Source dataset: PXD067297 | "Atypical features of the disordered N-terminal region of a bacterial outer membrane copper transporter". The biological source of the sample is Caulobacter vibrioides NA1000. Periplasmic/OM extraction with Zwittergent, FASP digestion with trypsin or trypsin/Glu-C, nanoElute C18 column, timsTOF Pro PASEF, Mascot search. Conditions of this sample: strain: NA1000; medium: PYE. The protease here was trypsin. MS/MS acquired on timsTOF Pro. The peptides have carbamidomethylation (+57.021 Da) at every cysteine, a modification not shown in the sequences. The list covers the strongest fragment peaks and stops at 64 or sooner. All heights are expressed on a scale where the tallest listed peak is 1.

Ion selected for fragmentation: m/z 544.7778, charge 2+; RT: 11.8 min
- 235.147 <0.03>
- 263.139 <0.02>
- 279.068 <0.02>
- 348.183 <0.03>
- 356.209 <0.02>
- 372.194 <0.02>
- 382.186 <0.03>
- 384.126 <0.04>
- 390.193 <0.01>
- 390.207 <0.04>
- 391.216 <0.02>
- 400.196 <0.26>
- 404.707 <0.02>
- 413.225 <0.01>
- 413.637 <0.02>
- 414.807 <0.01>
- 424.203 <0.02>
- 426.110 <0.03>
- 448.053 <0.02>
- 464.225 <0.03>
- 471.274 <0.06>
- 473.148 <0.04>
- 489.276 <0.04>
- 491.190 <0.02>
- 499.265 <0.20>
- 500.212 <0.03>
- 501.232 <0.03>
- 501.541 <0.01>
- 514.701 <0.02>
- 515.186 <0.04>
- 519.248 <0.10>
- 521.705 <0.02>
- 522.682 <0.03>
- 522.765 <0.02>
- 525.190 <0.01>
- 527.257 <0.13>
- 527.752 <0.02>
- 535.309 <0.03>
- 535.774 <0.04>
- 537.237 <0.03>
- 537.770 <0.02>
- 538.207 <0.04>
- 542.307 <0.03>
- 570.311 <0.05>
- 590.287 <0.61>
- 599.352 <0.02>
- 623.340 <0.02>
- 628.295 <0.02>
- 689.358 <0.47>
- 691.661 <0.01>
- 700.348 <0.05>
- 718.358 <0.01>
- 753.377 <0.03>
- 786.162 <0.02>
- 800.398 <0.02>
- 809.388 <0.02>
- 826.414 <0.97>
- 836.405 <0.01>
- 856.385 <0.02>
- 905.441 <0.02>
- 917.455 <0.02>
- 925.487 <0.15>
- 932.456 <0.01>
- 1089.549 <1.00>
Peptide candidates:
- YVHVAETGGR [high]
Elemental formula: C47H73N15O15
Precursor error: -0.0 ppm
Explained intensity: 59%
Cleavages seen: 7 of 9
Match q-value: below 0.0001
Protein match: GTP 3',8-cyclase (moaA, Q9AC48)
Protein's organism: Caulobacter vibrioides
Neutral mass: 1087.541 Da
Assigned peaks: 235.147: a2, 263.139: b2, 372.194: y4-H2O, 382.186: b3-H2O, 390.207: y4, 400.196: b3, 404.707: y8-H2O++, 499.265: b4, 501.232: y5-H2O, 519.248: y5, 535.774: p-H2O++, 542.307: a5, 570.311: b5, 590.287: y6, 689.358: y7, 800.398: b7, 809.388: y8-NH3, 826.414: y8, 925.487: y9